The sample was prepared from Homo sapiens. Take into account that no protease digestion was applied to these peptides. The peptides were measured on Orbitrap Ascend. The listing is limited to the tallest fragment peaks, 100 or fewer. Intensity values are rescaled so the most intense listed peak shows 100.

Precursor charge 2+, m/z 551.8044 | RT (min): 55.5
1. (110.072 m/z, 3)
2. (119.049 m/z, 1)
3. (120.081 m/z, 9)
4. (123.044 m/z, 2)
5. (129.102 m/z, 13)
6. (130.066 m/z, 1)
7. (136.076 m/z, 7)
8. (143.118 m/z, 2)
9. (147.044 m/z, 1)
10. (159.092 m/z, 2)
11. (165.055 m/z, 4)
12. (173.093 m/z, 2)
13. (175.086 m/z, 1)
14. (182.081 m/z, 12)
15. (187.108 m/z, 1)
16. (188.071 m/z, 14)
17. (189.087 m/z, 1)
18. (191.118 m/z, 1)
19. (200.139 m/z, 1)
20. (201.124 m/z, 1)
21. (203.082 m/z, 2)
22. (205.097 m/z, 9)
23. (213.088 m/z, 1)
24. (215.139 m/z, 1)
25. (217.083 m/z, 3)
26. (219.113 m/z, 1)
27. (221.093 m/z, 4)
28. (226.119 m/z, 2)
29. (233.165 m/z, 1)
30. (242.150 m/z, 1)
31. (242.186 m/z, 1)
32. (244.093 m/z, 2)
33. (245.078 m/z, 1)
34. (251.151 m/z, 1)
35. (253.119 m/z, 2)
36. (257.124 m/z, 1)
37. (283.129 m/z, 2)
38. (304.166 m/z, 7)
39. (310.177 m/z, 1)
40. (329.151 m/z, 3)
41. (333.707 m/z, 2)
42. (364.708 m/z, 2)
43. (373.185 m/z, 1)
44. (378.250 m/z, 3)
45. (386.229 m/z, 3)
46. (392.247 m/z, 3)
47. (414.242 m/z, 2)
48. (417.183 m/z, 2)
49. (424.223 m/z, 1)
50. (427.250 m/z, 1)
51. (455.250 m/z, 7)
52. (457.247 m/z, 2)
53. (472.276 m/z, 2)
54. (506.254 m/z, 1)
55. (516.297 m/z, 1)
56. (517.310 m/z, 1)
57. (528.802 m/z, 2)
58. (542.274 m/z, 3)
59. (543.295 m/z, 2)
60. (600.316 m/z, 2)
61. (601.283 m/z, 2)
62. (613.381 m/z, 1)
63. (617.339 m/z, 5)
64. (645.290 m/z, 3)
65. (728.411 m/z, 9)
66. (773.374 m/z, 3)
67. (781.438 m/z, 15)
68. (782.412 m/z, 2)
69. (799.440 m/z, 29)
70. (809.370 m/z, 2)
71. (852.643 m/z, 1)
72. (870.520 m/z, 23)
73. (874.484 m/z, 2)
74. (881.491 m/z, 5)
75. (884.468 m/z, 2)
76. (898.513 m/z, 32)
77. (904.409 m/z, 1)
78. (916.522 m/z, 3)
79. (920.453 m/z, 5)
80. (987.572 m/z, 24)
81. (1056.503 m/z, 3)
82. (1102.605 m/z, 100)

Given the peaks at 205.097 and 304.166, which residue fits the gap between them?
The gap is 99.069, which matches valine (V), residue mass 99.068.

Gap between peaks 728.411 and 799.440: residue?
Subtraction gives 71.029, which matches the residue mass of alanine (A) (71.037).

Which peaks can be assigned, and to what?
[(159.092, "immonium W"), (189.087, "a2+"), (205.097, "y1+"), (217.083, "b2+"), (304.166, "y2+"), (364.708, "b6++"), (373.185, "b3+"), (543.295, "precursor-NH3++"), (600.316, "b5+"), (617.339, "y5+"), (728.411, "b6+"), (781.438, "b7-H2O+"), (782.412, "b7-NH3+"), (799.440, "b7+"), (870.520, "a8+"), (881.491, "b8-NH3+"), (898.513, "b8+"), (987.572, "y8+"), (1102.605, "precursor+")]

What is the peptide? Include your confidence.
DTRLNKAVW
Posterior probability: 99%
Could also be: nothing close

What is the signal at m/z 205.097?
Assignment for m/z 205.097: y1+, i.e. the last residue (W), charge 1+.

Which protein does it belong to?
Large ribosomal subunit protein eL31 (RPL31, P62899), residues 65 to 73.

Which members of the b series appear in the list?
b2, b3, b5, b6, b7 and b8.

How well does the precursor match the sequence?
Taking 551.8038 as the calculated m/z, the error equals +1.0 ppm.